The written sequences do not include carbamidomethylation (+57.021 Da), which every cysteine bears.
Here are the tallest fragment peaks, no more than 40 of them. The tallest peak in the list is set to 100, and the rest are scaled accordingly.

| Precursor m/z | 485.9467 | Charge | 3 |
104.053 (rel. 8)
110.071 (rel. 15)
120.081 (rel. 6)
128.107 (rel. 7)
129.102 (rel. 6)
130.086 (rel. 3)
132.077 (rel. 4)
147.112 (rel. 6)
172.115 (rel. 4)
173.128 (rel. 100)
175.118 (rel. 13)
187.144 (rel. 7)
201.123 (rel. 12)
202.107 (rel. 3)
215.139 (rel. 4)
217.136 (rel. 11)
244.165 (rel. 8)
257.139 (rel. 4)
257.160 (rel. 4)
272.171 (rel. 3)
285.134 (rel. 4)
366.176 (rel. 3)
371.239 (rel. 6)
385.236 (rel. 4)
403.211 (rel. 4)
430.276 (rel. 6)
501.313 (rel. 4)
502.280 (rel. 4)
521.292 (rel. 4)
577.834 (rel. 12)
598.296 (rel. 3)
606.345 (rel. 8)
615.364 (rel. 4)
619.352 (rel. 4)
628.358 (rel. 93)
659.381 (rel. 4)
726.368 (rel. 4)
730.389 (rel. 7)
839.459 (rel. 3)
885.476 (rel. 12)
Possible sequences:
1. SITLRPEGTAGVVR | medium
2. SLTLRPEGTAGVVR | very low
I/L variants: identical fragment masses.
Observed mass: 1454.818 Da
What each peak is, assuming the first: 173.13 -> a2+ | 175.12 -> y1+ | 187.14 -> internal-IT-CO | 201.12 -> b2+ | 215.14 -> internal-IT | 257.16 -> y2-NH3+ | 371.24 -> internal-TLR | 430.28 -> y4+ | 501.31 -> y5+ | 521.29 -> y10++ | 577.83 -> y11++ | 619.35 -> y12-H2O++ | 628.36 -> y12++ | 659.38 -> y7+ | 885.48 -> y9+

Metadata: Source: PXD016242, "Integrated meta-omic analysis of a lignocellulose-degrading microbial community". Conditions of this sample: organism: SEM1b microbial consortium (Ruminiclostridium thermocellum, Coprothermobacter proteolyticus, Methanothermobacter thermautotrophicus and others); material: cells from culture; medium: spruce cellulose medium; time: 18 h. The digest was prepared with trypsin. MS/MS on Q Exactive, fragmentation by HCD.